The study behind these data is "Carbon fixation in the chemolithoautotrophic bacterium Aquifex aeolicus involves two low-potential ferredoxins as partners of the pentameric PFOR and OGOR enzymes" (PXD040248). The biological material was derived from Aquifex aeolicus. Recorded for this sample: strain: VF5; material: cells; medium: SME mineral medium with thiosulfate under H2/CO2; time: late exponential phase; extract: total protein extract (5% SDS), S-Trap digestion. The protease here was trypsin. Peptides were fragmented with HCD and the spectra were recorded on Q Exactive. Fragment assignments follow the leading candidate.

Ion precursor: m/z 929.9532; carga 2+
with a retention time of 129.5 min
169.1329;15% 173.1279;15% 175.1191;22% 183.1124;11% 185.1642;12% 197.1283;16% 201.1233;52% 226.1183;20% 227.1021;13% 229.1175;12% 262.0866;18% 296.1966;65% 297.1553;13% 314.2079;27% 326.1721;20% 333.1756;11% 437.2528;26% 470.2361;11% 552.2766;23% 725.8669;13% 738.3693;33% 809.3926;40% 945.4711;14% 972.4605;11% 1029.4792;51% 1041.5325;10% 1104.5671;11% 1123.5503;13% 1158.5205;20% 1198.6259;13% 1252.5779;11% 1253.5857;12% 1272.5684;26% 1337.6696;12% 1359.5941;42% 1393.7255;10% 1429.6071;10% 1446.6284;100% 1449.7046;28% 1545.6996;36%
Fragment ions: 1446.6284 = y12, 296.1966 = b3-H2O, 201.1233 = b2, 1029.4792 = y8, 1359.5941 = y11, 809.3926 = y6, 1545.6996 = y13, 314.2079 = b3, 437.2528 = y3, 1272.5684 = y10, 552.2766 = y4, 175.1191 = y1, 1158.5205 = y9, 173.1279 = a2, 972.4605 = y7, 183.1124 = b2-H2O, 1429.6071 = y12-NH3
Best match: ISIVSSNEGYAWDYVR
Confidence in the match: confident
Other possibilities: none in contention
Elemental formula: C84H123N21O27; Calculated monoisotopic mass: 1857.8897 Da; Error: +1.1 ppm; Bond coverage: 12 of 15; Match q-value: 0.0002; From protein: 1,3 propanediol dehydrogenase (dhaT, O67218); Position in protein: 107-122; Residues the ladder does not order: I1-S2, A11-W12, Y14-V15